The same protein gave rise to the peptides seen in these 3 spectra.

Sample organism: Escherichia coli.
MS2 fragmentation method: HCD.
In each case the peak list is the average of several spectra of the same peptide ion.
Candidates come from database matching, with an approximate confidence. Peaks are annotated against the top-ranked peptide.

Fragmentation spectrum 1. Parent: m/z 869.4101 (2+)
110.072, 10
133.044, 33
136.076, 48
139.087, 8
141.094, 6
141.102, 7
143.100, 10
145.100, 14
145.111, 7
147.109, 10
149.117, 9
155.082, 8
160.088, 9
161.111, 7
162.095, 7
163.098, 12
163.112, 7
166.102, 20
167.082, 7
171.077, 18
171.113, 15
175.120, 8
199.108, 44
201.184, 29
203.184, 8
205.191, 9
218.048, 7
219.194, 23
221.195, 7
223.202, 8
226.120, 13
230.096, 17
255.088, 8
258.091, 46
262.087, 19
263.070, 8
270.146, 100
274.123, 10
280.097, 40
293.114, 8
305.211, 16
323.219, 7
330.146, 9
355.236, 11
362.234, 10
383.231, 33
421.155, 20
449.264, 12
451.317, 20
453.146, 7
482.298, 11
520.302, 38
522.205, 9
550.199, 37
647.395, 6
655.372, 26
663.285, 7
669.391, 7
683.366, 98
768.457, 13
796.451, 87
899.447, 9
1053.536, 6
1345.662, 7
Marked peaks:
- 280.10: y2
- 362.23: b1
- 449.26: b2
- 520.30: b3
- 683.37: b4
- 796.45: b5
- 1053.54: b7
- 262.09: y2-H2O
- 655.37: a4
- 768.46: a5
- 421.16: internal PC(cam)Y
- 453.15: internal C(cam)YE
- 550.20: internal PC(cam)YE
- 663.29: internal PC(cam)YEI
- 133.04: imm C(cam)
- 136.08: imm Y
- 305.21: tag ion
Top hit: (itraq8)-GSAYIPC(cam)YEIC(cam)T
Probability correct: 0.99

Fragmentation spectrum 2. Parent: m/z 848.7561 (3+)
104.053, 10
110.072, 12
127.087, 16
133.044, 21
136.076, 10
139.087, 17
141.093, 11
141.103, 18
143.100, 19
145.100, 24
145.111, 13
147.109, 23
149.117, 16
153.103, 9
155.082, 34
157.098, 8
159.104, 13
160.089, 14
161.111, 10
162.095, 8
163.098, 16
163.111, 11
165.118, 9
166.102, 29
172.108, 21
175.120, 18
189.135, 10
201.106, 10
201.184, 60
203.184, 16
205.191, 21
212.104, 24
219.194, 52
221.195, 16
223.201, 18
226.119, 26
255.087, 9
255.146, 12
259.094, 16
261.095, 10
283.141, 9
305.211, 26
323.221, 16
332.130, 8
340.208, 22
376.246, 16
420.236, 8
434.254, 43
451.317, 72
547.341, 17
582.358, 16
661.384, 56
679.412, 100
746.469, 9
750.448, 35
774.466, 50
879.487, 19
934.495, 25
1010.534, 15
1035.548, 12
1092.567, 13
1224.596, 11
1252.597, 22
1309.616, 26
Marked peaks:
- 451.32: y1
- 582.36: y2
- 679.41: y3
- 340.21: y3^2
- 750.45: y4
- 879.49: y5
- 1010.53: y6
- 434.25: b1
- 547.34: b2
- 661.38: b3
- 774.47: b4
- 934.50: b5
- 1035.55: b6
- 1092.57: b7
- 1252.60: b8
- 1309.62: b9
- 746.47: a4
- 1224.60: a8
- 127.09: internal GP-CO
- 155.08: internal GP
- 212.10: internal GPG
- 226.12: internal PGA
- 261.10: internal ME
- 283.14: internal GPGA
- 332.13: internal AME
- 104.05: imm M
- 133.04: imm C(cam)
- 305.21: tag ion
Top hit: (itraq8)-ELNIC(cam)TGC(cam)GPGAMEAPMK(itraq8)
Probability correct: 0.99

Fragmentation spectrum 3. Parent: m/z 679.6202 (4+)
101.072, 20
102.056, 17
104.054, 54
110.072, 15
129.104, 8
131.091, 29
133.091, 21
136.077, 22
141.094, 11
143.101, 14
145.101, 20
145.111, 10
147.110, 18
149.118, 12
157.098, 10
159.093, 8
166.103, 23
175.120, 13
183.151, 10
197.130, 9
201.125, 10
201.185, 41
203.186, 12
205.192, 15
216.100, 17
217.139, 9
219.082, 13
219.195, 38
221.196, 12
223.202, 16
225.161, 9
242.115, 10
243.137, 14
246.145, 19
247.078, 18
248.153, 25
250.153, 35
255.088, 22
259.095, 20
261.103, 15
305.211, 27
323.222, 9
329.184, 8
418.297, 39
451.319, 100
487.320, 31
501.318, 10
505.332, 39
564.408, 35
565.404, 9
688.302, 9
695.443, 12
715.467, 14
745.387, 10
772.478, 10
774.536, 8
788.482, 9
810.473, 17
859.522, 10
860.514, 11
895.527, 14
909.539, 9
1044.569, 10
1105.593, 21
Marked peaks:
- 451.32: y1
- 564.41: y2
- 695.44: y3
- 810.47: y4
- 909.54: y5
- 418.30: b1
- 505.33: b2
- 715.47: b4
- 859.52: b6
- 1105.59: b8
- 487.32: b2-H2O
- 329.18: internal LSQ
- 101.07: imm Q
- 102.06: imm E
- 104.05: imm M
- 305.21: tag ion
- 565.40: y2 M+1
- 860.51: b6 M+1
Top hit: (itraq8)-ISPLGSMDMLSQLEVDMLK(itraq8)
Probability correct: 0.99

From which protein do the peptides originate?
Pyrimidine/purine nucleotide 5'-monophosphate nucleosidase (ppnN, P0ADR8).

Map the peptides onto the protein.
ISPLGSMDMLSQLEVDMLK (5-23), ELNICTGCGPGAMEAPMK (178-195), GSAYIPCYEICT (443-454).

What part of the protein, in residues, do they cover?
Sequence coverage is 11% (49 of 454 residues).